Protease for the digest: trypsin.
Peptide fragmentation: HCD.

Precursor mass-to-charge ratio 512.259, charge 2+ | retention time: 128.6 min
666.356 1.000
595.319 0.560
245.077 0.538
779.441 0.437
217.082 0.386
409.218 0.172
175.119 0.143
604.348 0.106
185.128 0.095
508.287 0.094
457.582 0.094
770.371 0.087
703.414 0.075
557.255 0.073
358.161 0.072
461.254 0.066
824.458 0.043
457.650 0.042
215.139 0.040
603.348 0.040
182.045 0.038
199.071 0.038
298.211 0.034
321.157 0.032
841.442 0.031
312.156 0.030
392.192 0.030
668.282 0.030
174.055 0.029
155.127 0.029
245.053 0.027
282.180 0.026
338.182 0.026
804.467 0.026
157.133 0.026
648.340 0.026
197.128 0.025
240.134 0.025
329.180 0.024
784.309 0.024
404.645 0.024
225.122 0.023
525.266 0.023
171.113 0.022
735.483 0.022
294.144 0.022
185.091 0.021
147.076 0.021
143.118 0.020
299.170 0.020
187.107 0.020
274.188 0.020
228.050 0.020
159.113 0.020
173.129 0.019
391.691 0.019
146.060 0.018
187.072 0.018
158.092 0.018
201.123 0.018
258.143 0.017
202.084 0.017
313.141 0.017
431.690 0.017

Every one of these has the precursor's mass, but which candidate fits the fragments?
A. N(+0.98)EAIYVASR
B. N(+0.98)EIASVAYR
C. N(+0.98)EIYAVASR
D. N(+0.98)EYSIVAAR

Option B, N(+0.98)EIASVAYR.

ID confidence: high, 99%
Peak assignments: 175.119: y1+; 338.182: y2+; 409.218: y3+; 508.287: y4+; 595.319: y5+; 666.356: y6+; 779.441: y7+; 245.077: b2+; 358.161: b3+; 158.092: y1-NH3+; 321.157: y2-NH3+; 392.192: y3-NH3+; 648.340: y6-H2O+; 228.050: b2-NH3+; 217.082: a2+; 143.118: internal-VA-CO; 157.133: internal-IA-CO; 159.113: internal-SV-CO; 171.113: internal-VA; 185.128: internal-IA; 187.107: internal-SV; 240.134: internal-ASV-H2O; 258.143: internal-ASV; 329.180: internal-ASVA